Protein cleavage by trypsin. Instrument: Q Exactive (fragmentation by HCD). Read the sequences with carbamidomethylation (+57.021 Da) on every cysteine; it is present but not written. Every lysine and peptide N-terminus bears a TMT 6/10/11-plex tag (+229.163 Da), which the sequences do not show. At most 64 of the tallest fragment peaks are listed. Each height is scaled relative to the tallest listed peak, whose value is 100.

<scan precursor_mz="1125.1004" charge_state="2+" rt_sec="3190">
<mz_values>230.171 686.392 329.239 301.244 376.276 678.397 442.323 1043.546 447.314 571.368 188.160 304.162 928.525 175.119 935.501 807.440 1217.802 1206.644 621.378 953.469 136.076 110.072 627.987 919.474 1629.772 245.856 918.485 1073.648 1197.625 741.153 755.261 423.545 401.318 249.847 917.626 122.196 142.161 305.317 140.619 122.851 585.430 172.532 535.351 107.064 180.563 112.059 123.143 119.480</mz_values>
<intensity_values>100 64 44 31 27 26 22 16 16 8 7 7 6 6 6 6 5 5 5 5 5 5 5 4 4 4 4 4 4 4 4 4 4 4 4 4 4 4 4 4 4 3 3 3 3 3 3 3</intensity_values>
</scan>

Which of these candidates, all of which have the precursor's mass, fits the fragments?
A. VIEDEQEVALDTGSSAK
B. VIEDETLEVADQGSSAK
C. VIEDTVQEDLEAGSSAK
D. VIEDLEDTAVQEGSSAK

Answer D: VIEDLEDTAVQEGSSAK. The number of matched b and y ions is 8 for A, 8 for B, 8 for C and 13 for D.

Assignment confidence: confident, 99%
Peak assignments:
mz,ion
376.28,y1
447.31,y2
621.38,y4
678.40,y5
807.44,y6
935.50,y7
1206.64,y10
329.24,b1
442.32,b2
571.37,b3
686.39,b4
928.53,b6
1043.55,b7
1197.63,b9-H2O
301.24,a1
230.17,intact tag